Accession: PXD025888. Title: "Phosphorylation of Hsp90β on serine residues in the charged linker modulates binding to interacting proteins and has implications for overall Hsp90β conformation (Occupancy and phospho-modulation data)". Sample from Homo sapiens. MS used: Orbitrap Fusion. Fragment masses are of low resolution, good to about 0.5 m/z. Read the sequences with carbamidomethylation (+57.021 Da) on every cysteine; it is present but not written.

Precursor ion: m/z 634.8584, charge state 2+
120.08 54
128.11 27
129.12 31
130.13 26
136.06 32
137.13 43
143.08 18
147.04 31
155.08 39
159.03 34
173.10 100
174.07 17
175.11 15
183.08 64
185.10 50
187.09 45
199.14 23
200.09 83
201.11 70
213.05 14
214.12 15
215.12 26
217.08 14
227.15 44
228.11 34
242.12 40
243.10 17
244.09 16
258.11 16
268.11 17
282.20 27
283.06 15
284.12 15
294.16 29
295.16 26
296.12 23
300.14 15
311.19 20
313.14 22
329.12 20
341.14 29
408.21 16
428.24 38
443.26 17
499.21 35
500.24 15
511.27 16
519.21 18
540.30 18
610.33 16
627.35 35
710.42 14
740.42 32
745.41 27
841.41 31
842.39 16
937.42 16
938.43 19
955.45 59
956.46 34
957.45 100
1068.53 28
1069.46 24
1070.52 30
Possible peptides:
1. VTLNTLQAWSK(+8.01) (very high, 99%)
Mods: a heavy SILAC label on K11
Elemental formula: C51[13C]6H93N13[15N]2O17
Theoretical neutral mass: 1267.7016 Da
Mass error: +0.5 ppm
Bonds covered: 8 of 10
Taxon: Homo sapiens
Measured neutral mass: 1267.702 Da
Peak labels:
120.08 54 ?
128.11 27 ?
129.12 31 ?
130.13 26 ?
136.06 32 ?
137.13 43 y1-H2O
143.08 18 ?
147.04 31 ?
155.08 39 y1
159.03 34 immonium W
173.10 100 a2
174.07 17 ?
175.11 15 ?
183.08 64 b2-H2O
185.10 50 ?
187.09 45 ?
199.14 23 ?
200.09 83 ?
201.11 70 ?
213.05 14 ?
214.12 15 ?
215.12 26 ?
217.08 14 ?
227.15 44 ?
228.11 34 ?
242.12 40 y2
243.10 17 ?
244.09 16 ?
258.11 16 ?
268.11 17 ?
282.20 27 ?
283.06 15 ?
284.12 15 ?
294.16 29 ?
295.16 26 ?
296.12 23 ?
300.14 15 ?
311.19 20 ?
313.14 22 ?
329.12 20 ?
341.14 29 ?
408.21 16 ?
428.24 38 y3 or b4
443.26 17 ?
499.21 35 y4
500.24 15 y4 isotope
511.27 16 b5-H2O
519.21 18 ?
540.30 18 ?
610.33 16 ?
627.35 35 y5
710.42 14 ?
740.42 32 y6
745.41 27 ?
841.41 31 y7
842.39 16 y7 isotope
937.42 16 y8-H2O
938.43 19 y8-NH3
955.45 59 y8
956.46 34 y8 isotope
957.45 100 ?
1068.53 28 y9
1069.46 24 y9 isotope
1070.52 30 ?